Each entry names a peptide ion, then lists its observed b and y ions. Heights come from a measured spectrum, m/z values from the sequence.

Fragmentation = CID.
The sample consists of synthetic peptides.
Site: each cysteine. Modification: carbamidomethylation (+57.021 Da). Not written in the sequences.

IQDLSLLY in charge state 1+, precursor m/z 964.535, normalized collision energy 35
[357.177, 1300] [b3] [408.249, 300] [y3] [470.261, 1000] [b4] [495.281, 300] [y4] [557.293, 1000] [b5]
[608.365, 400] [y5] [670.377, 6699] [b6] [723.392, 500] [y6] [783.461, 10000] [b7] [851.451, 1100] [y7]

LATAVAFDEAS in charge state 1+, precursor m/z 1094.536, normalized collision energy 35
[456.282, 100] [b5] [527.319, 400] [b6] [639.262, 500] [y6] [674.387, 600] [b7] [738.330, 300] [y7]
[789.414, 1100] [b8] [809.368, 100] [y8] [910.415, 300] [y9] [918.457, 2200] [b9] [989.494, 10000] [b10]

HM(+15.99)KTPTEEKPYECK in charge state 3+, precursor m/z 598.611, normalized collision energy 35
[285.102, 1064] [b2] [307.143, 4255] [y2] [348.655, 425] [y5^2] [412.702, 1064] [y6^2] [413.197, 638] [b3]
[421.197, 425] [b7^2] [436.186, 425] [y3] [477.223, 1277] [y7^2] [485.719, 1064] [b8^2] [514.244, 425] [b4]
[541.745, 1064] [y8^2] [549.766, 7021] [b9^2] [592.269, 1277] [y9^2] [611.297, 213] [b5] [640.795, 1277] [y10^2]
[679.824, 425] [b11^2] [691.319, 1702] [y11^2] [696.302, 10000] [y5] [712.345, 2128] [b6] [744.345, 5107] [b12^2]
[755.366, 4255] [y12^2] [824.397, 2128] [y6] [828.884, 3403] [y13^2] [841.387, 1277] [b7] [953.440, 851] [y7]
[970.430, 425] [b8]

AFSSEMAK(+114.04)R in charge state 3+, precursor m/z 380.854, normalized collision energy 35
[175.119, 300] [y1] [219.113, 1700] [b2] [244.651, 300] [y3^2] [306.145, 100] [b3] [310.171, 600] [y4^2]
[374.692, 800] [y5^2] [417.257, 600] [y2] [418.208, 400] [y6^2] [461.724, 10000] [y7^2] [488.294, 500] [y3]
[522.219, 100] [b5] [535.258, 500] [y8^2] [619.334, 300] [y4] [748.377, 100] [y5]